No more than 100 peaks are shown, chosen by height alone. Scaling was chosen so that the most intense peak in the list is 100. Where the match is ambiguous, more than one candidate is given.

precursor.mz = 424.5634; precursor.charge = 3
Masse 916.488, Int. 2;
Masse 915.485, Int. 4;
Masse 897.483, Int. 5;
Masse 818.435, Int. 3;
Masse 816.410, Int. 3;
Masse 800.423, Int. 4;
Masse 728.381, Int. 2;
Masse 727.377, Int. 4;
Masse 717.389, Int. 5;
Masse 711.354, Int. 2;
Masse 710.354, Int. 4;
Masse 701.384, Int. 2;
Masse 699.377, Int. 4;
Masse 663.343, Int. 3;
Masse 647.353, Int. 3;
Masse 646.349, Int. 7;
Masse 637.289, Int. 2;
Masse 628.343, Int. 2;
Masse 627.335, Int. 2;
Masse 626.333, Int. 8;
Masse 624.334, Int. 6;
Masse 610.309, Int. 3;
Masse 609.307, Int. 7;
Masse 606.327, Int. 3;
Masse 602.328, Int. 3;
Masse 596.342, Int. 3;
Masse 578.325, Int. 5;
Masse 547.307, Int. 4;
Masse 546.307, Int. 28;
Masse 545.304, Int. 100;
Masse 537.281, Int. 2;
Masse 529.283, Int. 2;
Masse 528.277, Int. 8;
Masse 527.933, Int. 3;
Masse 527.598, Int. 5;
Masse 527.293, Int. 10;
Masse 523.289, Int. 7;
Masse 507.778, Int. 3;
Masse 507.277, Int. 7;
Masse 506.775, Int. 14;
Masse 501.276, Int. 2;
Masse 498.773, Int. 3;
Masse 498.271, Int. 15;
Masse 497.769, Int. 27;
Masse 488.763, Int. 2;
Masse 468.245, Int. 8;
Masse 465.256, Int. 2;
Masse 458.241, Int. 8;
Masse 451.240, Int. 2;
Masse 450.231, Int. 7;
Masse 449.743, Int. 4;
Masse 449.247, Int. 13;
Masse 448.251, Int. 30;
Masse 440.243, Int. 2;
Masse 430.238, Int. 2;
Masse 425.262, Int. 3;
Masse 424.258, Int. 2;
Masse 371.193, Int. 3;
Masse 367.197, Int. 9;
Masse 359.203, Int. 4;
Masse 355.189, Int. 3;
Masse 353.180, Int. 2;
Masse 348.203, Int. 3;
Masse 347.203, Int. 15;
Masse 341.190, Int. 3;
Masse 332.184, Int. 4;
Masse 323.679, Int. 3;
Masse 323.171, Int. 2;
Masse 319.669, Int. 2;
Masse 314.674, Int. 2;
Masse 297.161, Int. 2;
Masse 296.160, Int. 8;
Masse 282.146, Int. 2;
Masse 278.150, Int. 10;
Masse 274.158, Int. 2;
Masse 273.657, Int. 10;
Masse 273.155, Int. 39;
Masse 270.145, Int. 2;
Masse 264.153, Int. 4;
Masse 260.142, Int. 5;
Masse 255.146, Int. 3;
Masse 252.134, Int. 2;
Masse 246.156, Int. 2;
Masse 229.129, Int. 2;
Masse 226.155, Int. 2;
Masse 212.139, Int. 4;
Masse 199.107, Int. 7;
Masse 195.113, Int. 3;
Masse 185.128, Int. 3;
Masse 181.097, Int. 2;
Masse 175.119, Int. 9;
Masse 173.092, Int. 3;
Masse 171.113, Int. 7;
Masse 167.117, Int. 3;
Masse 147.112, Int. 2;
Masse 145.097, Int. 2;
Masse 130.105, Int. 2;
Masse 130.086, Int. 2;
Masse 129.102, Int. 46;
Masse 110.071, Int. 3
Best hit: MKPPTATPTTAR (95%)
PTMs: none | Calculated monoisotopic mass: 1270.6704 Da | Precursor error: -1.6 ppm | Taxon: Homo sapiens | Order not shown by the fragments: M1-K2
Annotation: 145.097 [int. TA-CO] | 167.117 [int. PP-CO] | 171.113 [int. PT-CO] | 173.092 [int. TA] | 175.119 [y1+] | 181.097 [int. PT-H2O] | 195.113 [int. PP] | 199.107 [int. PT] | 226.155 [int. KP] | 229.129 [y2-NH3+] | 246.156 [y2+] | 252.134 [int. PTA-H2O] | 260.142 [b2+] | 264.153 [y5-H2O++] | 270.145 [int. PTA] | 273.155 [y5++] | 273.657 [y5++ 13C] | 274.158 [y5++ 13C2] | 278.150 [b5++] | 296.160 [int. PPT] | 297.161 [int. PPT 13C] | 314.674 [y6-H2O++] | 323.679 [y6++] | 347.203 [y3+] | 355.189 [b7-H2O++] | 367.197 [int. PPTA] | 371.193 [int. PTAT] | 424.258 [int. KPPT] | 430.238 [y4-H2O+] | 448.251 [y4+] | 449.247 [y9-H2O++] | 468.245 [int. PPTAT] | 497.769 [y10-H2O++] | 498.271 [y10-H2O++ 13C] | 498.773 [y10-H2O++ 13C2] | 506.775 [y10++] | 507.277 [y10++ 13C] | 507.778 [y10++ 13C2] | 527.293 [y5-H2O+] | 528.277 [y5-NH3+] | 529.283 [y5-NH3+ 13C] | 537.281 [b5-H2O+] | 545.304 [y5+] | 546.307 [y5+ 13C] | 547.307 [y5+ 13C2] | 609.307 [b6-NH3+] | 610.309 [b6-NH3+ 13C] | 626.333 [b6+] | 627.335 [b6+ 13C] | 628.343 [y6-H2O+] | 646.349 [y6+] | 647.353 [y6+ 13C] | 699.377 [y7-H2O+] | 710.354 [b7-NH3+] | 711.354 [b7-NH3+ 13C] | 717.389 [y7+] | 727.377 [b7+] | 728.381 [b7+ 13C] | 800.423 [y8-H2O+] | 818.435 [y8+] | 897.483 [y9-H2O+] | 915.485 [y9+] | 916.488 [y9+ 13C]

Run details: The sample comes from Homo sapiens. Precursors were fragmented using HCD.